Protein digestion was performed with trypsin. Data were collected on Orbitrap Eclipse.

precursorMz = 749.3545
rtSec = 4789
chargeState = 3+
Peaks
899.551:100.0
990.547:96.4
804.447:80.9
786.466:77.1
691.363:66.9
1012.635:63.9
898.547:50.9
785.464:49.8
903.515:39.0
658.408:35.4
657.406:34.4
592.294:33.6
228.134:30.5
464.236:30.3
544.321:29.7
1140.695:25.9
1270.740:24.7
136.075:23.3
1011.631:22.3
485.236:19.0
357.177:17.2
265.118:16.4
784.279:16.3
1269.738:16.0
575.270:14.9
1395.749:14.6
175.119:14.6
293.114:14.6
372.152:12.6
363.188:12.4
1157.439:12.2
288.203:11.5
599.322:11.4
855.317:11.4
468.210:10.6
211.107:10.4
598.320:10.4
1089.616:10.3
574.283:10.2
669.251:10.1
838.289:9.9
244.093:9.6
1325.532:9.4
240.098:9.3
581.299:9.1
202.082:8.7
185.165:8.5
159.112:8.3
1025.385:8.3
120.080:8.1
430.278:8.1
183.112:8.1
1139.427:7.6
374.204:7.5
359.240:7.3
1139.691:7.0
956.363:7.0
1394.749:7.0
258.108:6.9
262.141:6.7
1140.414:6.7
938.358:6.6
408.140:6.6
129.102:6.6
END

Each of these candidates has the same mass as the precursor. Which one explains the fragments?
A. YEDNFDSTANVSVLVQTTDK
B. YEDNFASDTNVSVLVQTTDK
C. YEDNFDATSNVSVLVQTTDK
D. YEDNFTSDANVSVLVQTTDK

Choose C, YEDNFDATSNVSVLVQTTDK. Looking at matched b and y ions, we get 14 for A, 13 for B, 16 for C and 13 for D.

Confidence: near certain
Labelled peaks:
120.080 → immonium F
129.102 → y1-H2O
136.075 → immonium Y
202.082 → SN internal
262.141 → y2
265.118 → a2
293.114 → b2
363.188 → y3
408.140 → b3
464.236 → y4
574.283 → y5-H2O
575.270 → y5-NH3
592.294 → y5
669.251 → b5
691.363 → y6
784.279 → b6
804.447 → y7
838.289 → b7-NH3
855.317 → b7
903.515 → y8
938.358 → b8-H2O
956.363 → b8
990.547 → y9
1025.385 → b9-H2O
1089.616 → y10
1139.427 → b10-H2O
1140.414 → b10-NH3
1157.439 → b10
1325.532 → b12-H2O
Probable second peptide in the scan: LNEQLLQINAALR, 2+, precursor 748.43. Ions: y1 175.119, b2 228.134, y2 288.203, b3 357.177, y3 359.240, y4 430.278, b4 485.236, y5 544.321, b5 598.320, y6 657.406, y7 785.464, y8 898.547, y9 1011.631, y10 1139.691